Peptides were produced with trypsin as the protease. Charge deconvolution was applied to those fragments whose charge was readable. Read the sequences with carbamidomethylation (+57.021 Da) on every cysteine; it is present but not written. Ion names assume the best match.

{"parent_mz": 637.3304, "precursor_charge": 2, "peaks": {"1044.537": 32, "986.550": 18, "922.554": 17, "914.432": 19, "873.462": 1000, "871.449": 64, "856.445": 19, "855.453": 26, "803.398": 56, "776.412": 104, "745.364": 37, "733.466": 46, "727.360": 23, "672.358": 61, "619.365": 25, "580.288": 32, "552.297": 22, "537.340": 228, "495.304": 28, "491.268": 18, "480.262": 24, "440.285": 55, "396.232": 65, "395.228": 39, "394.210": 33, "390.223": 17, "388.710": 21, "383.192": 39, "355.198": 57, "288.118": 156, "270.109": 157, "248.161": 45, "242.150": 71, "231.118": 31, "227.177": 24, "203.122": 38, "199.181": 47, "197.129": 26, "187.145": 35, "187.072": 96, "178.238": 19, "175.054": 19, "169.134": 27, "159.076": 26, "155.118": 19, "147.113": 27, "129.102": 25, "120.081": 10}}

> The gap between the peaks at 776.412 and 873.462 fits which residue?
The spacing comes out at 97.050. That corresponds to proline (P), residue mass 97.053.

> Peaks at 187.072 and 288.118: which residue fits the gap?
The spacing comes out at 101.046. That corresponds to threonine (T), residue mass 101.048.

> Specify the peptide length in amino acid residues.
11 residues.

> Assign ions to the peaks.
147.113 y1 +K | 480.262 y3 +WF | 776.412 y6 +PAQ | 388.710 y6 2+ | 873.462 y7 +P | 986.550 y8 +L | 187.072 b2 +GE | 288.118 b3 +T | 129.102 y1-H2O | 856.445 y7-NH3 | 270.109 b3-H2O | 383.192 b4-H2O | 159.076 a2 | 394.210 int(PPAQ) | 580.288 int(PPAQW) | 727.360 int(PPAQWF) | 120.081 immonium F

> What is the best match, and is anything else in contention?
- GETLPPAQWFK | 99%

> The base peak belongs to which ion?
m/z 873.462 is y7: the last 7 residues (PPAQWFK), charge 1+.